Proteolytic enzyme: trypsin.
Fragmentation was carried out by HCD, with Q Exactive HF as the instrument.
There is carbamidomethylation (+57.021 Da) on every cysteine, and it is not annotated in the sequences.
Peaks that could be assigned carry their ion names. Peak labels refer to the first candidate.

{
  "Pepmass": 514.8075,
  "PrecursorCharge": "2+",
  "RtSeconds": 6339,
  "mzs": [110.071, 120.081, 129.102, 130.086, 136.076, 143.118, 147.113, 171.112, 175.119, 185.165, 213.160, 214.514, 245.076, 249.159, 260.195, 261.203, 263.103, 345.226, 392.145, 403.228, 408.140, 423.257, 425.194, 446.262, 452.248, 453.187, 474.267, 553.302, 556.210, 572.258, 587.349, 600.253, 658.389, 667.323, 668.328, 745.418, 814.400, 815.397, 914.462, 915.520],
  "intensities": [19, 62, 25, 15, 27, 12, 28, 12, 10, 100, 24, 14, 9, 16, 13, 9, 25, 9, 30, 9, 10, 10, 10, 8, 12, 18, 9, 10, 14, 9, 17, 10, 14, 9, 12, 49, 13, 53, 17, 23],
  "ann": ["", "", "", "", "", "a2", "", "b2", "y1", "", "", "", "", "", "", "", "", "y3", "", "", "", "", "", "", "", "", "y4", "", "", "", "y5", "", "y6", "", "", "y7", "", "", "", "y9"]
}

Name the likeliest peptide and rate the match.
1. LGLSALEGLR (99%)

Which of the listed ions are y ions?
y1, y3, y4, y5, y6, y7 and y9.

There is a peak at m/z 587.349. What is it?
Ion y5 is the peak at m/z 587.349: the last 5 residues (LEGLR), charge 1+.

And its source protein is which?
TPD52 like 2 (A0A8D1NRZ8), residues 80 to 89; number of other genes with the same peptide: 26.

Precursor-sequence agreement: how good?
The computed m/z is 514.8086; the error is therefore -2.1 ppm.